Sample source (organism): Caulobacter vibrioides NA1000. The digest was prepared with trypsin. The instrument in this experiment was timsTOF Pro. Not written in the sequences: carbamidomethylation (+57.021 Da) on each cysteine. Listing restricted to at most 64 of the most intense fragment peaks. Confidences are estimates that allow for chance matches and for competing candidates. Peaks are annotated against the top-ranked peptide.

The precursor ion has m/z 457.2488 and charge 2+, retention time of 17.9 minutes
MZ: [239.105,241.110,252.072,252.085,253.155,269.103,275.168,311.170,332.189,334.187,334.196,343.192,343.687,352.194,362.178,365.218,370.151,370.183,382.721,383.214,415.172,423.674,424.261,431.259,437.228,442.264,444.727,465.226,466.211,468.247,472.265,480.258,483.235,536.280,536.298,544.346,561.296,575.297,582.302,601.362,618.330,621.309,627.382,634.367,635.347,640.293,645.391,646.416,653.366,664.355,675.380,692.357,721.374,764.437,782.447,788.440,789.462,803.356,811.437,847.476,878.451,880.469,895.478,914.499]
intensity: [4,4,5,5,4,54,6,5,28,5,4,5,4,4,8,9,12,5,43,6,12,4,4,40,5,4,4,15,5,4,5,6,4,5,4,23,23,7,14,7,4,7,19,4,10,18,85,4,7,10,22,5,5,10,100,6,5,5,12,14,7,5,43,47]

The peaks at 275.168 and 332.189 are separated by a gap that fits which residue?
Taking the difference yields 57.021, in agreement with glycine (G), residue mass 57.021.

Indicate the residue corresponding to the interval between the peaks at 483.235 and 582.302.
The observed gap, 99.067, agrees with the residue mass of valine (V), 99.068.

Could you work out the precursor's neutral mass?
912.483 Da, which is the difference m/z − 1.00728 multiplied by 2.

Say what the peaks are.
275.168 y3 | 332.189 y4 | 431.259 y5 | 544.346 y6 | 645.391 y7 | 782.447 y8 | 269.103 b2 | 370.151 b3 | 483.235 b4 | 582.302 b5 | 627.382 y7-H2O | 764.437 y8-H2O | 382.721 y8-H2O²⁺ | 383.214 y8-NH3²⁺ | 465.226 b4-H2O | 621.309 b6-H2O | 692.357 b7-H2O | 241.110 a2 | 334.187 HTL-H2O internal | 352.194 HTL internal

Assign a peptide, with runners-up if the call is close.
MHTLVGAGK - 0.99

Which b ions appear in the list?
b2, b3, b4 and b5.

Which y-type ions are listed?
y3, y4, y5, y6, y7 and y8.

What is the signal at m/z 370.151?
m/z 370.151 is b3: the first 3 residues (MHT), charge 1+.

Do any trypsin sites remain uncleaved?
No.